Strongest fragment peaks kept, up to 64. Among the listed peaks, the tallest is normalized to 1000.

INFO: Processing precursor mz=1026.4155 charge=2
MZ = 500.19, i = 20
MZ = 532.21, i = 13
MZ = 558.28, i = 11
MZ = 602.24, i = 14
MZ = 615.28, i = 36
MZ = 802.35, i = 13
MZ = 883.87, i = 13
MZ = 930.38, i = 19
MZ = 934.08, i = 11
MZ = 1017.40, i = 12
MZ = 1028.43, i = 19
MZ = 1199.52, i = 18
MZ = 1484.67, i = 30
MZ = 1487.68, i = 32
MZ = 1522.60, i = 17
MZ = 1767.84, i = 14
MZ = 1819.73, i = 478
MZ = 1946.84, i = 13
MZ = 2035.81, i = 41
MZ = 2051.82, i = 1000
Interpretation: TMPAESDFDQEADYYNR (90%)
PTMs: none
Elemental formula: C87H122N22O34S
Error: -2.4 ppm
Bonds covered: 4 of 16
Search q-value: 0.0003
From protein: DUF8035 domain-containing protein (PDIGIT_LOCUS14314, A0A9W4UQI3)
Residues: 390-406
Protein's organism: Periconia digitata
Neutral mass: 2050.816 Da
Stretches of unproven order: T1-M2, P3-E5, S6-Q10, E11-D13, Y14-R17
Explained peaks:
615.28,y4
930.38,y7
1017.40,p-H2O²⁺
1522.60,y12
1819.73,y15
2051.82,p

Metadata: The sample comes from Periconia digitata. Mycelium ground in liquid nitrogen, sequential Tris/NaCl/urea/guanidine extraction, reduction, alkylation, trypsin digestion, C18 cleanup; nanoUHPLC timsTOF Pro PASEF DDA, Aurora C18 column, 57 min gradient. Proteins were subjected to digestion with trypsin. Mass spectrometer: timsTOF Pro.